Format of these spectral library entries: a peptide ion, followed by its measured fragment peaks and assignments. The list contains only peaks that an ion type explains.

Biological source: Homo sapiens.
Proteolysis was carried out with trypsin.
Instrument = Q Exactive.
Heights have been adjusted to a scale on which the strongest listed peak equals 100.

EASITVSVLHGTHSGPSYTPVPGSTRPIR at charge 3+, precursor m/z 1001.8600
155.082	2	int. GP
175.118	2	y1
201.087	2	b2
270.108	6	b3-H2O
288.119	5	b3
373.210	2	int. ASIT
383.190	3	b4-H2O
484.239	4	b5-H2O
502.251	2	b5
583.311	1	b6-H2O
670.341	2	b7-H2O
883.512	7	y8
1037.568	2	b10
1079.630	4	y10
1302.198	13	y25 2+
1358.725	3	y26 2+
1402.256	2	y27 2+
1808.929	3	y17
1909.977	2	y18
1967.005	27	y19
2104.060	35	y20
2217.153	30	y21
2316.227	11	y22
2386.249	3	y23-NH3
2403.250	53	y23
2502.322	30	y24
2586.367	2	y25-NH3
2603.376	10	y25
2803.486	18	y27
3003.575	100	parent
ID confidence: 99%